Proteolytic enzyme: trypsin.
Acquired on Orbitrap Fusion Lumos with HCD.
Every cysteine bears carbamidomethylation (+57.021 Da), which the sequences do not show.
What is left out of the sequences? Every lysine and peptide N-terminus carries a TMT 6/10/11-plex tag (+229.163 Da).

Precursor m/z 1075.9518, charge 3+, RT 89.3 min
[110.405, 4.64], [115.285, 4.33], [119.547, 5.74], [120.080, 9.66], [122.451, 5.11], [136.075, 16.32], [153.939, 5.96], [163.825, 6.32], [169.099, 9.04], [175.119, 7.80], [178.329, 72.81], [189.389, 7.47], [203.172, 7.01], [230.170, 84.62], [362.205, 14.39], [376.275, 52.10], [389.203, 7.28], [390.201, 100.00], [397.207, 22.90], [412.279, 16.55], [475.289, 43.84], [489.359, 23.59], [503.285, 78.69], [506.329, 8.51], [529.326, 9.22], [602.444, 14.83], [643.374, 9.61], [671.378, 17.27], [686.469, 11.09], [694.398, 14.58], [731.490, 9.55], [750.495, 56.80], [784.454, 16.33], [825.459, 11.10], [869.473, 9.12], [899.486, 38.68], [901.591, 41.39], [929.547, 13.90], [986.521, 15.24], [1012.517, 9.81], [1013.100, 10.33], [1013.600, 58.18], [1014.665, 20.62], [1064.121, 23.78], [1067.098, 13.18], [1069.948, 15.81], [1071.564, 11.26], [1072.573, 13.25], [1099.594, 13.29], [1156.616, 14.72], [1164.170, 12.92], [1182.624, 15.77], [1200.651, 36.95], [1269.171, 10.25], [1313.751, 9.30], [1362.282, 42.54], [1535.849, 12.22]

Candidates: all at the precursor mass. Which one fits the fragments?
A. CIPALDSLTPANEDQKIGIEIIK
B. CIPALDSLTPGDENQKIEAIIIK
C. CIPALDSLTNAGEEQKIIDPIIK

Candidate A: CIPALDSLTPANEDQKIGIEIIK. Matched b and y fragment ions: 22 for A, 16 for B and 16 for C.

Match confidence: very high, 99%
Ions assigned: 376.275 y1, 489.359 y2, 602.444 y3, 731.490 y4, 901.591 y6, 1014.665 y7, 686.469 y8^2, 750.495 y9^2, 929.547 y12^2, 1013.600 y14^2, 1064.121 y15^2, 1164.170 y17^2, 1313.751 y20^2, 1362.282 y21^2, 390.201 b1, 503.285 b2, 671.378 b4, 784.454 b5, 899.486 b6, 986.521 b7, 1099.594 b8, 1200.651 b9, 1182.624 b9-18, 362.205 a1, 475.289 a2, 643.374 a4, 1069.948 prec-18^3, 169.099 internal PA, 397.207 internal PALD, 230.170 cleaved tag